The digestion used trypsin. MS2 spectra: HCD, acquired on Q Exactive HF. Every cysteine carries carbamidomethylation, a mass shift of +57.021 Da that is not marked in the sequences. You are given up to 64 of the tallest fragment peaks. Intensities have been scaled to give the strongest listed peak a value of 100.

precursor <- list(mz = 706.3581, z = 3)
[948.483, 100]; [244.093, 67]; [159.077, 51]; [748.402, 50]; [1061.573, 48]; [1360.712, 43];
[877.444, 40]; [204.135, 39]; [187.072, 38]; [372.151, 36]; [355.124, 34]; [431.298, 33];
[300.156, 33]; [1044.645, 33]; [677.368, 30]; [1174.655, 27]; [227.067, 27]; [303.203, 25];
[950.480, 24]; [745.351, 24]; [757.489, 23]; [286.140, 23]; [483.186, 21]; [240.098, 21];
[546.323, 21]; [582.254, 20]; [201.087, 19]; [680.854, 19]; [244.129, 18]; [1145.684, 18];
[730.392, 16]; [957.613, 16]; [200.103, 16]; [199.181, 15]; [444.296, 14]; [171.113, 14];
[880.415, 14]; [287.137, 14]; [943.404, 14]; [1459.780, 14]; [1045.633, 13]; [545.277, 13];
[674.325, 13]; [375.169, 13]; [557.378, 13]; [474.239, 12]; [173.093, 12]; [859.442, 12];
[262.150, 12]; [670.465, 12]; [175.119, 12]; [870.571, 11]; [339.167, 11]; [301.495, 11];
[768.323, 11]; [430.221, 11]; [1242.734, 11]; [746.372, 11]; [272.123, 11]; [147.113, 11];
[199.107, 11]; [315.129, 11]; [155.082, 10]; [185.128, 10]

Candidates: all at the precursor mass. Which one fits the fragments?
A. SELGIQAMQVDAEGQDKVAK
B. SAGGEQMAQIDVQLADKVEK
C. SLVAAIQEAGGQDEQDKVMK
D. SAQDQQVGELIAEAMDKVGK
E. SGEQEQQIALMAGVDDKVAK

Candidate D: SAQDQQVGELIAEAMDKVGK. b and y ions matched in the spectrum: 1 for A, 2 for B, 3 for C, 18 for D and 1 for E.

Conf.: 99%
Matched peaks:
y9 948.483
internal QD 244.093
b2 159.077
y7 748.402
y10 1061.573
y13 1360.712
y8 877.444
y2 204.135
internal GE 187.072
internal QDQ 372.151
y4 431.298
internal GEL 300.156
y6 677.368
y11 1174.655
y3 303.203
internal VGE 286.140
y5 546.323
internal AE 201.087
y13++ 680.854
internal DK 244.129
y14++ 730.392
internal AQ 200.103
b3 287.137
b9 943.404
y14 1459.780
internal MDK 375.169
internal MDKV 474.239
internal AE-CO 173.093
y8-H2O 859.442
y8-H2O++ 430.221
internal AEA 272.123
y1 147.113
internal AQD 315.129
internal IA 185.128